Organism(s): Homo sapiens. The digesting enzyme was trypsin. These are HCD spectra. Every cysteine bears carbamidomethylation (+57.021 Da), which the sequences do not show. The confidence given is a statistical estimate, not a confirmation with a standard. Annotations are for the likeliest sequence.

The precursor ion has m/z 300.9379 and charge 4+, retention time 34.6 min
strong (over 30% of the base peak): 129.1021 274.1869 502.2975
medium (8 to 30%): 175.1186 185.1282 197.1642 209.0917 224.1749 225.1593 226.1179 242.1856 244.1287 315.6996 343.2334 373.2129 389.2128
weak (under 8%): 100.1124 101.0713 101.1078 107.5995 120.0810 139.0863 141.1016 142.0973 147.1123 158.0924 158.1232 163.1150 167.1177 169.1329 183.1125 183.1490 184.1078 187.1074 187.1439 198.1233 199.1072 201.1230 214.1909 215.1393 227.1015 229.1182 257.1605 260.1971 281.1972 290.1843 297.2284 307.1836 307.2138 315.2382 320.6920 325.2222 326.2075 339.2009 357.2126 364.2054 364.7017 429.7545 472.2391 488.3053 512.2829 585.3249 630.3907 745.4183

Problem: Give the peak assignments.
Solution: 101.1078 [a1], 158.0924 [y1-NH3], 163.1150 [b3-H2O++], 175.1186 [y1], 187.1439 [LT-CO internal], 201.1230 [LD-CO internal], 214.1909 [a2], 215.1393 [LT internal], 224.1749 [b2-H2O], 225.1593 [b2-NH3], 229.1182 [LD internal], 242.1856 [b2], 244.1287 [DK internal], 257.1605 [y2-NH3], 274.1869 [y2], 307.1836 [y5-NH3++], 315.2382 [a3], 315.6996 [y5++], 325.2222 [b3-H2O], 326.2075 [b3-NH3], 343.2334 [b3], 357.2126 [LDK internal], 364.2054 [y6-H2O++], 364.7017 [y6-NH3++], 373.2129 [y6++], 389.2128 [y3], 429.7545 [y7++], 472.2391 [DKLD internal], 502.2975 [y4], 630.3907 [y5], 745.4183 [y6]

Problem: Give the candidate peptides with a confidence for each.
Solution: KLTLDKLDVR
Estimated confidence: 99%